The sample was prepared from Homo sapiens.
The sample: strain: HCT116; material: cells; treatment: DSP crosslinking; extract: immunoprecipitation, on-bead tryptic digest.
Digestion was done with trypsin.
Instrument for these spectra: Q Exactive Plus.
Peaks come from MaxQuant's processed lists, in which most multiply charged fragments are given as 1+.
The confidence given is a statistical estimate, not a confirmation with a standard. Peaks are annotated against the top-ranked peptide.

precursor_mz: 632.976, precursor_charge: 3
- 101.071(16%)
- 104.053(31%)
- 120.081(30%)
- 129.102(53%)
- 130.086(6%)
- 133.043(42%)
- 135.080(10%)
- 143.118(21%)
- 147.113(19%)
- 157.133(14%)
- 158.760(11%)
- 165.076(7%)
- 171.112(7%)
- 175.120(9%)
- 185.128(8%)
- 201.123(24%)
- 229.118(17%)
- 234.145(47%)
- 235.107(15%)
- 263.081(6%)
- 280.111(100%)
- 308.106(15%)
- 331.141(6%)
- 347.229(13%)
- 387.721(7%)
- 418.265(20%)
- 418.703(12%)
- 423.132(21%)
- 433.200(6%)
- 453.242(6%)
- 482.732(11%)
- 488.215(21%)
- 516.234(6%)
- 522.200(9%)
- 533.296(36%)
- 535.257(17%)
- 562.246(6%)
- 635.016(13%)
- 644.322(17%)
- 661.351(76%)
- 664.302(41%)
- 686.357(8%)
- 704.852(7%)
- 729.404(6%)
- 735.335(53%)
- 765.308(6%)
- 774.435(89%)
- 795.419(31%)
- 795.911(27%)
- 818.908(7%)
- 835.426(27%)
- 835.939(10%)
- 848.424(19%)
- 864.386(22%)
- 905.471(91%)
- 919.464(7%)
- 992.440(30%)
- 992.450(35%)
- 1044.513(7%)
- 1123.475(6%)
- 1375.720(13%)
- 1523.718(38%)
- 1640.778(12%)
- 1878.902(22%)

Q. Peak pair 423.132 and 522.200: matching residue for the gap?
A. The step is 99.068; valine (V) has residue mass 99.068 and matches it.

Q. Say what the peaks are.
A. 147.113 (y1 +K) | 234.145 (y2 +S) | 347.229 (y3 +I) | 418.265 (y4 +A) | 533.296 (y5 +D) | 661.351 (y6 +Q) | 774.435 (y7 +L) | 387.721 (y7²⁺) | 905.471 (y8 +M) | 453.242 (y8²⁺) | 1375.720 (y12) | 795.419 (y14²⁺ +DV) | 308.106 (b2 +C[Carbamidomethyl]F) | 423.132 (b3 +D) | 522.200 (b4 +V) | 864.386 (b7 +KDV) | 992.450 (b8 +Q) | 562.246 (b9²⁺ +M) | 129.102 (y1-H2O) | 130.086 (y1-NH3) | 201.123 (y4-NH3²⁺) | 644.322 (y6-NH3) | 488.215 (b8-NH3²⁺) | 133.043 (a1) | 280.111 (a2) | 157.133 (internal-AI-CO) | 185.128 (internal-AI) | 101.071 (Imm-Q) | 104.053 (Imm-M) | 120.081 (Imm-F)

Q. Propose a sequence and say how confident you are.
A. C[Carbamidomethyl]FDVKDVQMLQDAISK
Probability correct: 0.99

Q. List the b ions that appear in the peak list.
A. b2, b3, b4, b7, b8 and b9.

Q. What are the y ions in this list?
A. y1, y2, y3, y4, y5, y6, y7, y8, y12 and y14.

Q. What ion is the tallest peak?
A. m/z: 280.111 | Ion: a2 | Description: the first 2 residues (CF), charge 1+, minus CO